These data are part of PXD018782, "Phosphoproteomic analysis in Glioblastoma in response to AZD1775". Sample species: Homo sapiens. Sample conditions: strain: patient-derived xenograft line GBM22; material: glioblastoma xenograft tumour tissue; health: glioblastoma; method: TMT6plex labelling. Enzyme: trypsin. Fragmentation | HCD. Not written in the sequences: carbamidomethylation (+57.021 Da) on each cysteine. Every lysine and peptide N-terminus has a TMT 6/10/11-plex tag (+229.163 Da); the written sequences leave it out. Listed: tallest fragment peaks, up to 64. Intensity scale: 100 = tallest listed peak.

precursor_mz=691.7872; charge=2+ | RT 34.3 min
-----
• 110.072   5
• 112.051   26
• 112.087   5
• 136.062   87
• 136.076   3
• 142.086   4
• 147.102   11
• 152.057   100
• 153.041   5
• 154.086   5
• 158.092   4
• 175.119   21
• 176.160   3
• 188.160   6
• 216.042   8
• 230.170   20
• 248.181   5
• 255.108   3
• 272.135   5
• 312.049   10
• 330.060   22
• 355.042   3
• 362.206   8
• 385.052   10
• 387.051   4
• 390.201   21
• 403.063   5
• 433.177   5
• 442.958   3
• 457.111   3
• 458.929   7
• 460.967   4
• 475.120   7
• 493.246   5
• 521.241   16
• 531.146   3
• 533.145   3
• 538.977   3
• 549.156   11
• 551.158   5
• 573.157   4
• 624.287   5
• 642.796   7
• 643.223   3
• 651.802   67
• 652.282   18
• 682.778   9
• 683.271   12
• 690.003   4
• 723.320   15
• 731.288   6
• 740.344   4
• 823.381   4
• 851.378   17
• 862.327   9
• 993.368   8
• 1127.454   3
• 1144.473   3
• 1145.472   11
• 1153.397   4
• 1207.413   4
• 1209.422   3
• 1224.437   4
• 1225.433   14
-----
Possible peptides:
1. CMMAQY(ph)NR: very high
Modified residues: phosphorylation on Y6 | Molecular formula: C50[13C]4H89N15[15N]O18PS3 | Mass error: +3.9 ppm | Bonds covered: 6 of 7 | Protein's organism: Homo sapiens | Residues whose order the peaks leave open: Y6-N7
Assigned peaks: 112.09 immonium R-NH3; 136.08 immonium Y; 158.09 y1-NH3; 175.12 y1; 216.04 immonium Y(ph); 230.17 intact tag; 272.14 y2-NH3; 362.21 a1; 390.20 b1; 493.25 a2; 521.24 b2; 624.29 a3; 642.80 prec-H3PO4^2; 643.22 y4-NH3; 652.28 b3; 682.78 prec-H2O^2; 683.27 prec-NH3^2; 723.32 b4; 731.29 y5; 823.38 a5; 851.38 b5; 862.33 y6; 993.37 y7